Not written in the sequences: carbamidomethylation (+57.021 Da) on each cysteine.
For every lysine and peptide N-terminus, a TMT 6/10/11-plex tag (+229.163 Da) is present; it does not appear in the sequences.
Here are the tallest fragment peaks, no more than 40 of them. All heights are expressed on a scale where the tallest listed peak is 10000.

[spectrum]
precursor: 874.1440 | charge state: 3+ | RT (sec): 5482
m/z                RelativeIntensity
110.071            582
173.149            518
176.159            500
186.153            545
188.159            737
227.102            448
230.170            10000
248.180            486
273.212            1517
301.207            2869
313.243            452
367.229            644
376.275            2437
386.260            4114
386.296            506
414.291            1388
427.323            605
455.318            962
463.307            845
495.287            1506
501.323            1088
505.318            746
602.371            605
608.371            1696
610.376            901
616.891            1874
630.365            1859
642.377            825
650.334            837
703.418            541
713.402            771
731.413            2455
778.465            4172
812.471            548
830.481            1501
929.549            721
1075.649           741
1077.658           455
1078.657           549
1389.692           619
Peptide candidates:
1. HQLPPLQTNACPELSSLEK - 90%
Mods: only the fixed ones | Calculated mass: 2619.4096 Da | Precursor mass error: +0.2 ppm | Bonds covered: 5 of 18 | Protein: Protein HEXIM1 (Hexim1, Q8R409) | Residues: 69-87 | Taxon: Mus musculus | Precursor neutral mass: 2619.410 Da | Order taken from the database: P4-L17
Matched peaks: 110.071 = Imm-H, 230.170 = cleaved tag, 367.229 = b1, 376.275 = y1, 495.287 = b2, 505.318 = y2, 608.371 = b3
Looks chimeric with: ALSETVVEESDPKPAFSK, 3+, precursor 874.49. Ions: 414.291 = b2, 463.307 = y2, 501.323 = b3, 610.376 = y3, 630.365 = b4, 731.413 = b5, 778.465 = y5, 830.481 = b6, 929.549 = b7, 1389.692 = b11

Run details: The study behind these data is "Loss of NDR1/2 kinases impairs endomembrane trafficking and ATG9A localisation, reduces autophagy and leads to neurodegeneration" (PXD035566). Sample organism: Mus musculus. The sample: strain: C57BL/6J background; material: hippocampus; time: postnatal day 20; extract: total proteome (phospho-enrichment flow-through), high-pH reversed-phase fraction; tmt mix: 5 control and 5 Ndr1/2 double knockout hippocampi; fraction: high-pH fraction 4. The digestion used trypsin. Fragmentation by HCD; spectra measured on Orbitrap Eclipse.